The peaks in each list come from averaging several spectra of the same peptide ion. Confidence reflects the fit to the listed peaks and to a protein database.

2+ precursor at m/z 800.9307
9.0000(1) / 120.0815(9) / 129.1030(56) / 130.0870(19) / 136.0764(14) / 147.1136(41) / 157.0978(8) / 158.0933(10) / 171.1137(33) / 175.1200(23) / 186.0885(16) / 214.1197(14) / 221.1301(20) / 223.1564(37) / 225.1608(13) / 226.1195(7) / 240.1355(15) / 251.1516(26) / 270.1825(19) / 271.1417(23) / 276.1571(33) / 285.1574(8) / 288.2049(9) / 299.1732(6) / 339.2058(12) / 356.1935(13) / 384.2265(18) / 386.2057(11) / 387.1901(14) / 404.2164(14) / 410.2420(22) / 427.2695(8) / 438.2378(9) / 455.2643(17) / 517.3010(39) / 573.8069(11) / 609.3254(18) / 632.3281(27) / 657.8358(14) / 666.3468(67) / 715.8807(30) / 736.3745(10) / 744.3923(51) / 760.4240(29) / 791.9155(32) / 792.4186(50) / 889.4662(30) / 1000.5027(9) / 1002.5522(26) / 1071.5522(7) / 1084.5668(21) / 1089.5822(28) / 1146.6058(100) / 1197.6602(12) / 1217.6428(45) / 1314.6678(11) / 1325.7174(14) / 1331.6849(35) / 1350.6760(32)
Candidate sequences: {"IGVNAGSLEKDLQEK": "99%"}
Chemical formula: C68H117N19O25
Calculated monoisotopic mass: 1599.8468 Da
Intensity explained: 77%
Taxon: Escherichia coli
Order taken from the database: none
Peak annotations:
ion	m/z
y1-18	129.1030
y1-17	130.0870
y1	147.1136
int GV	157.0978
int NA-28	158.0933
b2	171.1137
int NA	186.0885
int VN	214.1197
b3	270.1825
int GVN	271.1417
y2	276.1571
int VNA	285.1574
b4	384.2265
y3-18	386.2057
y3-17	387.1901
y3	404.2164
a5	427.2695
b5-17	438.2378
b5	455.2643
y4	517.3010
y10^2	573.8069
y11^2	609.3254
y5	632.3281
y12-17^2	657.8358
y12^2	666.3468
y13^2	715.8807
y14^2	744.3923
y6	760.4240
parent-17^2	792.4186
y7	889.4662
y8	1002.5522
b11	1084.5668
y9	1089.5822
y10	1146.6058
b12	1197.6602
y11	1217.6428
y12-17	1314.6678
b13	1325.7174
y12	1331.6849

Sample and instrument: The sample analysed here came from Escherichia coli. For these spectra the fragmentation method was HCD.